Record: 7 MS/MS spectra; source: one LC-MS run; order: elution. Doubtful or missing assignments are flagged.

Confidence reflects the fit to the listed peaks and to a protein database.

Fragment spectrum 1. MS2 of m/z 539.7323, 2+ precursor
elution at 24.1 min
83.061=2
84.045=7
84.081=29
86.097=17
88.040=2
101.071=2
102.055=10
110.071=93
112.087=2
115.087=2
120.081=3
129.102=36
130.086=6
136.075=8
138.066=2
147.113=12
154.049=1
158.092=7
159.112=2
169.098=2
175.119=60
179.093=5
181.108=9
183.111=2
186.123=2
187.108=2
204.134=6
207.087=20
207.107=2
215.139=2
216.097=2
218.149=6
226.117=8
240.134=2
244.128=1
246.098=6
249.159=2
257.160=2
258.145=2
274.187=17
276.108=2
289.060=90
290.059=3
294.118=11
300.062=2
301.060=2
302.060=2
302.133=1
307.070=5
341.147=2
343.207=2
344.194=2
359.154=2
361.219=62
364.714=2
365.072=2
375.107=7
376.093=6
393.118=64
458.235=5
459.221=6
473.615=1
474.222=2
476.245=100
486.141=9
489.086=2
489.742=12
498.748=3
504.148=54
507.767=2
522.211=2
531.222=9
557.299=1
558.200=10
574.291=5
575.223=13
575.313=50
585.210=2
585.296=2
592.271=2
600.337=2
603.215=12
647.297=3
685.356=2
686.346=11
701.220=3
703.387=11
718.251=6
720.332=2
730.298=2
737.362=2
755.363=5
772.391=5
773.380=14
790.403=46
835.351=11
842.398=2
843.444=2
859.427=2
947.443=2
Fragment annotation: 476.245 -> y4 | 110.071 -> imm(H) | 289.060 -> b2 | 361.219 -> y3 | 175.119 -> y1 | 504.148 -> b4 | 575.313 -> y5 | 790.403 -> y7 | 274.187 -> y2 | 773.380 -> y7-NH3 | 575.223 -> a5 | 603.215 -> b5 | 686.346 -> y6-NH3 | 531.222 -> parent-NH3++ | 486.141 -> b4-H2O | 84.045 -> imm(Q-NH3) | 158.092 -> y1-NH3 | 718.251 -> b6 | 376.093 -> b3 | 459.221 -> y4-NH3 | 772.391 -> y7-H2O | 458.235 -> y4-H2O | 701.220 -> b6-NH3 | 344.194 -> y3-NH3 | 585.210 -> b5-H2O | 112.087 -> imm(R-NH3) | 685.356 -> y6-H2O | 257.160 -> y2-NH3 | 101.071 -> imm(Q) | 159.112 -> int(SV-CO) | 187.108 -> int(SV) | 216.097 -> int(SQ) | 343.207 -> y3-H2O | 169.098 -> int(SV-H2O) | 88.040 -> imm(D) | 557.299 -> y5-H2O | 302.133 -> int(VDS)
Peptide candidates:
- HC[Trioxidation]SQVDSVR - highly likely
Calculated monoisotopic mass: 1077.4509 Da
Share of listed intensity explained: 64%
Cleavages seen: 7 of 8
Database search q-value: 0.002
Protein: Src substrate cortactin (Cttn, Q60598)

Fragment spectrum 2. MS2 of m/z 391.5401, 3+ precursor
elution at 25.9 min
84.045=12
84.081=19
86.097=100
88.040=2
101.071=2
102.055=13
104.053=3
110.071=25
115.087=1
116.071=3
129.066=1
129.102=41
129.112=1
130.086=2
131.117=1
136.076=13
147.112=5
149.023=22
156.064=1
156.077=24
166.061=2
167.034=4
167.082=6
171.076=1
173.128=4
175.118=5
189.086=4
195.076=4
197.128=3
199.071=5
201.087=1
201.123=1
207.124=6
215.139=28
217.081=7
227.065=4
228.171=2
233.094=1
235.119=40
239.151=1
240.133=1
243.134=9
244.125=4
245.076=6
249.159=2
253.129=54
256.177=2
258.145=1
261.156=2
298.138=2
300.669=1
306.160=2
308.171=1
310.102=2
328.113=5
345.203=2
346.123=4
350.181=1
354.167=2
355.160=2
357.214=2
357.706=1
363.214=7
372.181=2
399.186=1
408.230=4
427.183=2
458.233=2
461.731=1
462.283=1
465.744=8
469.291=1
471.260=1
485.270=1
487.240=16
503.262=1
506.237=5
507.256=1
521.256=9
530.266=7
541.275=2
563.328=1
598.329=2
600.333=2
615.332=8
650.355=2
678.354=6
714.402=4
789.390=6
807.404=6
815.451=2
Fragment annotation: 86.097 -> imm(L/I) | 253.129 -> y2 | 235.119 -> y2-H2O | 215.139 -> a2 | 110.071 -> imm(H) | 156.077 -> y1 | 84.081 -> imm(K-NH3) | 487.240 -> y4 | 102.055 -> imm(E) | 84.045 -> imm(E-H2O) | 521.256 -> y9-H2O++ | 243.134 -> b2 | 465.744 -> y8++ | 615.332 -> y5 | 217.081 -> int(DT) | 530.266 -> y9++ | 363.214 -> int(KPH) | 245.076 -> int(ED) | 328.113 -> int(EDT-H2O) | 199.071 -> int(DT-H2O) | 346.123 -> int(EDT) | 227.065 -> int(ED-H2O) | 173.128 -> int(TV-CO) | 714.402 -> y6 | 408.230 -> y7++ | 189.086 -> int(DT-CO) | 244.125 -> y4++ | 815.451 -> y7 | 228.171 -> int(VK) | 88.040 -> imm(D) | 462.283 -> int(VKPH) | 201.123 -> int(TV) | 357.706 -> y6++ | 308.171 -> y5++
Peptide candidates:
- LEDTVKPHPH - almost certain
Calculated monoisotopic mass: 1171.5986 Da
Share of listed intensity explained: 69%
Cleavages seen: 8 of 9
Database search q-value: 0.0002
Protein: Unconventional myosin-Ic (Myo1c, Q9WTI7)

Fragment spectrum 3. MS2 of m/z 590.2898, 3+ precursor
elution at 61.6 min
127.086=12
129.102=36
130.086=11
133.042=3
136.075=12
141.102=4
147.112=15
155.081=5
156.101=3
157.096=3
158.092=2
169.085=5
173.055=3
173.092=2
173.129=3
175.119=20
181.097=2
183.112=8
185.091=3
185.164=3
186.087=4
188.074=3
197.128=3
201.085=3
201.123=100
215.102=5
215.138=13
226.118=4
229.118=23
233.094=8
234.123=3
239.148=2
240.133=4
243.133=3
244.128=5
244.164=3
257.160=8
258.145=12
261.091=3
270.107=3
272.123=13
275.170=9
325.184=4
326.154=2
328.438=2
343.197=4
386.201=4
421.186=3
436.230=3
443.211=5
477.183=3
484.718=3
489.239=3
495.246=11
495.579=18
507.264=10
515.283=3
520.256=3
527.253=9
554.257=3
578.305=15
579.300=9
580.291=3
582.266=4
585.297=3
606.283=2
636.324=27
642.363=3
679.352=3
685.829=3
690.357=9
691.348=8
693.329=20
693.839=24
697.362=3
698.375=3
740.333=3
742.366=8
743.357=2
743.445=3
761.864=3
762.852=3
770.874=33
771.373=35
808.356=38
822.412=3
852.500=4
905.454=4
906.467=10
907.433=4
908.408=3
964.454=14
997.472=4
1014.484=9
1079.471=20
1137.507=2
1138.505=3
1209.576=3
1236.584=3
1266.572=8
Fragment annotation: 201.123 -> a2 | 129.102 -> y1-H2O | 771.373 -> y13++ isotope | 770.874 -> y13++ | 636.324 -> y10++ | 693.839 -> y11++ | 229.118 -> b2 | 495.579 -> y12+++ isotope | 147.112 -> y1 | 258.145 -> a3 | 130.086 -> y1-NH3 | 495.246 -> y12+++ | 275.170 -> y2 | 1014.484 -> y8 | 742.366 -> y12++ | 691.348 -> y5 | 257.160 -> y2-H2O | 997.472 -> y8-NH3 | 761.864 -> y13-H2O++ | 133.042 -> imm(C(cam)) | 270.107 -> int(GPD)
Peptide candidates:
- DLGPDTRPPEC[Carbamidomethyl]IE[Methyl]QK - about even
- DLGPDTRPPE[Methyl]C[Carbamidomethyl]IEQK - less likely
Same sequence; the site is what is uncertain.

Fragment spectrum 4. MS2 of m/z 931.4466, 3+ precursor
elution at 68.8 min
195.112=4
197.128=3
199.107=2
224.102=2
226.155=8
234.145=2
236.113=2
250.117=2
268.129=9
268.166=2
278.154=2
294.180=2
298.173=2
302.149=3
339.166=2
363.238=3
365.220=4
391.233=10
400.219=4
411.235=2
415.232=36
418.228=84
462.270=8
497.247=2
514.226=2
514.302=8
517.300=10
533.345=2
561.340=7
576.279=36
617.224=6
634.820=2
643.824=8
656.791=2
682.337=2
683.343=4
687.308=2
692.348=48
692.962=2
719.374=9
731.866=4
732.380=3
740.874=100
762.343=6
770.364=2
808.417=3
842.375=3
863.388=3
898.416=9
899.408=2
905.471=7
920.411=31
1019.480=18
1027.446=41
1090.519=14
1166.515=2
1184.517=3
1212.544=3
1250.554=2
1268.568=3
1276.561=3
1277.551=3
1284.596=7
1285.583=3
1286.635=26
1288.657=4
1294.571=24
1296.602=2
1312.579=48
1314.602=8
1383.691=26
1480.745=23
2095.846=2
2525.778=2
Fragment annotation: 740.874 -> y16++ | 1312.579 -> b13 | 692.348 -> y15++ | 1027.446 -> b10 | 576.279 -> y6 | 920.411 -> y10 | 1383.691 -> y15 | 1286.635 -> y14 | 1294.571 -> b13-H2O | 1480.745 -> y16 | 1019.480 -> y11 | 1090.519 -> y12 | 391.233 -> int(PPPV) | 226.155 -> int(PK) | 643.824 -> y14++ | 1314.602 -> b28-H2O++ | 462.270 -> int(PPPVA) | 561.340 -> int(PPPVAV) | 617.224 -> int(PC[Carbamidomethyl]SE[Methyl]E) | 762.343 -> y8 | 683.343 -> y15-H2O++ | 731.866 -> y16-H2O++ | 365.220 -> int(PPVA) | 195.112 -> int(PP) | 863.388 -> y9 | 197.128 -> int(PV) | 634.820 -> y14-H2O++ | 294.180 -> int(PPV) | 278.154 -> y2 | 687.308 -> y7-H2O | 514.226 -> b10++ | 656.791 -> b13++ | 411.235 -> b5 | 268.166 -> int(PVA) | 199.107 -> int(TP)
Peptide candidates:
- AGGPKPC[Carbamidomethyl]SE[Methyl]EPSTPPPVAVGTGEPGGSMK - less likely
- AGGPK[Methyl]PC[Carbamidomethyl]SEEPSTPPPVAVGTGEPGGSMK - less likely
Same sequence; the site is what is uncertain.

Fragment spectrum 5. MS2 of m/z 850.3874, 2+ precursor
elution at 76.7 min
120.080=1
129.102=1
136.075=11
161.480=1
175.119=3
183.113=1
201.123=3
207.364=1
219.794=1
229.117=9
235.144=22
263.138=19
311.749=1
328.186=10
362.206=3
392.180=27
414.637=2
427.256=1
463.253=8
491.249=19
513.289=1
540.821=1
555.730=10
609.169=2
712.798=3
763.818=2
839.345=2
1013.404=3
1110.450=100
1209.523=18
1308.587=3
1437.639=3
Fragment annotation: 1110.450 -> y9 | 392.180 -> b3 | 235.144 -> a2 | 263.138 -> b2 | 491.249 -> b4 | 1209.523 -> y10 | 136.075 -> imm(Y) | 555.730 -> y9++ | 328.186 -> int(VEV) | 229.117 -> int(VE) | 463.253 -> a4 | 201.123 -> int(VE-CO) | 1308.587 -> y11 | 1437.639 -> y12 | 1013.404 -> y8 | 175.119 -> y1 | 427.256 -> int(VEVV)
Peptide candidates:
- YVEVVPC[Propionamide]STEEMSR - more likely than not

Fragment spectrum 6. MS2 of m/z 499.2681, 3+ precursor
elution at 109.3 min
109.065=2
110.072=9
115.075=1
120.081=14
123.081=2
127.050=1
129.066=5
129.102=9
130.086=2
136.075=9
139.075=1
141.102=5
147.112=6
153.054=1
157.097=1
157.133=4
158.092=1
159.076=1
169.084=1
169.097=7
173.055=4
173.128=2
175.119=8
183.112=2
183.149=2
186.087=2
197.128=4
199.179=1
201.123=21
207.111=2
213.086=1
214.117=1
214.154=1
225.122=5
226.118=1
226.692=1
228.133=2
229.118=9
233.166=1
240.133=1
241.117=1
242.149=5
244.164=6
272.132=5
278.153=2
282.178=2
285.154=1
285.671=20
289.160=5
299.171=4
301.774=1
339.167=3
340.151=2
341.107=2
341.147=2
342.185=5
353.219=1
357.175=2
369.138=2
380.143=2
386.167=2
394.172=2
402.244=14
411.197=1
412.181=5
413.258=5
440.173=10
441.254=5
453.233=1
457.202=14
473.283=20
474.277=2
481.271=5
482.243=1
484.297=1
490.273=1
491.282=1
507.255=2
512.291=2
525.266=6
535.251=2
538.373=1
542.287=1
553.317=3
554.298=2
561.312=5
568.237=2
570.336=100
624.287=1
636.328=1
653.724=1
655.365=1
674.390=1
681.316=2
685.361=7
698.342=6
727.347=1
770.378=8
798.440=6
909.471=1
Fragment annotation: 570.336 -> y5 | 201.123 -> int(LD-CO) | 473.283 -> y4 | 285.671 -> y5++ | 402.244 -> y3 | 457.202 -> b5 | 440.173 -> b5-NH3 | 129.102 -> int(GV-CO) | 229.118 -> int(LD) | 175.119 -> y1 | 169.097 -> int(PA) | 685.361 -> y6 | 798.440 -> y7 | 698.342 -> b7 | 141.102 -> int(PA-CO) | 272.132 -> y2-NH3 | 242.149 -> int(LQ) | 289.160 -> y2 | 173.055 -> b2 | 299.171 -> int(NAL) | 553.317 -> y5-NH3 | 357.175 -> int(QLD) | 186.087 -> int(NA) | 369.138 -> b4-NH3 | 681.316 -> b7-NH3 | 282.178 -> int(PAL) | 228.133 -> int(LN) | 386.167 -> b4 | 214.154 -> int(LQ-CO) | 158.092 -> y1-NH3 | 285.154 -> int(VNA) | 214.117 -> int(VN) | 157.097 -> int(GV) | 909.471 -> y8-NH3 | 213.086 -> int(DP)
Peptide candidates:
- N[Deamidated]GVNALQLDPALNR - almost certain
Calculated monoisotopic mass: 1494.7791 Da
Share of listed intensity explained: 63%
Cleavages seen: 10 of 13
Protein: WD repeat-containing protein 48 (Wdr48, Q8BH57)

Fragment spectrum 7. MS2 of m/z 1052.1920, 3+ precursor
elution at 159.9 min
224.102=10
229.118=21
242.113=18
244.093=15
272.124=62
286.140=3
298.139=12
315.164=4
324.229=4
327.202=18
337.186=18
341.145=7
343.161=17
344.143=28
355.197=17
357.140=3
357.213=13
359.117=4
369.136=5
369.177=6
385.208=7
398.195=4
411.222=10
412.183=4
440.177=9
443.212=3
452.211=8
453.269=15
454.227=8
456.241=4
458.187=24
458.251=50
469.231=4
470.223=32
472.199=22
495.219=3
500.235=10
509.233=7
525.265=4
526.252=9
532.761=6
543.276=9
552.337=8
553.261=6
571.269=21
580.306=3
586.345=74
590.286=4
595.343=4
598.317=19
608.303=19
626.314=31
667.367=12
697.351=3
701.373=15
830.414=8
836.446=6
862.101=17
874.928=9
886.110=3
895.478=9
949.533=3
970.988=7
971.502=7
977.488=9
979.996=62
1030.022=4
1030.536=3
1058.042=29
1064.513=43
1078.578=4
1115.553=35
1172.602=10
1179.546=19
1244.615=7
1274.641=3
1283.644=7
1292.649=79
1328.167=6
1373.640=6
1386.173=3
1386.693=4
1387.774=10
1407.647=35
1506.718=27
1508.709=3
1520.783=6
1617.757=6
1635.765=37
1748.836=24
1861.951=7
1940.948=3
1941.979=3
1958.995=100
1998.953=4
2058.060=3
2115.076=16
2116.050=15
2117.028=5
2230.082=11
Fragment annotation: 1958.995 -> y16 | 586.345 -> y4 | 979.996 -> y16++ | 272.124 -> b3 | 458.251 -> y3 | 1064.513 -> y8 | 1635.765 -> y13 | 1407.647 -> y11 | 1115.553 -> y19++ | 470.223 -> int(EDKP) | 1058.042 -> y18++ | 344.143 -> int(DLD) | 1506.718 -> y12 | 1748.836 -> y14 | 229.118 -> int(DL) | 571.269 -> b6 | 1179.546 -> y9 | 242.113 -> int(PGS) | 355.197 -> int(PGSI) | 2115.076 -> y18 | 453.269 -> int(PLLE) | 701.373 -> y5 | 357.213 -> a4 | 667.367 -> int(PLLEVD) | 2230.082 -> y19 | 500.235 -> b5 | 224.102 -> int(PGS-H2O) | 543.276 -> a6 | 874.928 -> y14++ | 977.488 -> y7 | 830.414 -> y6 | 552.337 -> int(PLLEV) | 385.208 -> b4 | 341.145 -> int(DAPG) | 970.988 -> y16-H2O++ | 1283.644 -> y23-H2O++ | 553.261 -> b6-H2O | 532.761 -> y8++ | 369.177 -> int(N[Deamidated]GVP) | 1328.167 -> y24++ | 1617.757 -> y13-H2O | 324.229 -> int(PLL) | 2058.060 -> y17 | 286.140 -> int(IN[Deamidated]G) | 443.212 -> int(VDLD)
Peptide candidates:
- GVDLDAPGSIN[Deamidated]GVPLLEVDLDSFEDKPWR - almost certain
Calculated monoisotopic mass: 3153.5506 Da
Share of listed intensity explained: 65%
Cleavages seen: 19 of 28
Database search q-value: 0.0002
Protein: Pre-mRNA 3'-end-processing factor FIP1 (Fip1l1, Q9D824)

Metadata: Sampled organism(s): Mus musculus. Conditions of this sample: strain: Pkd1 flox/flox; Pax8rtTA; TetOCre; material: primary kidney cell culture; extract: anti-Anks3 immunoprecipitate, 75 kDa gel band. Proteolytic enzyme: trypsin. Instrument for these spectra: Q Exactive Plus.